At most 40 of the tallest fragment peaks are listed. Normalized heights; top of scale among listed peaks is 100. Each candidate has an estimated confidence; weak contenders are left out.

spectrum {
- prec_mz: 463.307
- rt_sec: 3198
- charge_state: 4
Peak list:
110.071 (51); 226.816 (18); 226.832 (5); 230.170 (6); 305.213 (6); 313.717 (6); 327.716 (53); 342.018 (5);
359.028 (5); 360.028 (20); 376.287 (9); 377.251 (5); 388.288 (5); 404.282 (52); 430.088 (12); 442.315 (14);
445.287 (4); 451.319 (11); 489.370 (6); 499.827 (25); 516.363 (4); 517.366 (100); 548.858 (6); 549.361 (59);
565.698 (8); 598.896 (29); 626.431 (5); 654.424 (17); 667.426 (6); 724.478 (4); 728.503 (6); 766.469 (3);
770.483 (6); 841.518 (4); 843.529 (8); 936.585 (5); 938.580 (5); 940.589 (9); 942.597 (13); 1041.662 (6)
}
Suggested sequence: [TMTpro]-VIHVVDK[TMTpro]K[TMTpro]
How sure: 99%
Chemical formula: C67[13C]21H151N15[15N]6O20 | Matched intensity: 73% | Cleavages seen: 7 of 7 | Measured neutral mass: 1849.199 Da
Peak identities:
- imm. H, 110.071
- intact tag, 305.213
- b3 2+, 327.716
- a1, 376.287
- b4 2+, 377.251
- b1, 404.282
- y2 2+, 442.315
- y6 3+, 445.287
- y1, 451.319
- a2, 489.370
- y3 2+, 499.827
- b2, 517.366
- y4 2+, 549.361
- y5 2+, 598.896
- a3, 626.431
- b3, 654.424
- y6 2+, 667.426

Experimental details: The protease here was trypsin. Mass spectrometer: Orbitrap Fusion Lumos.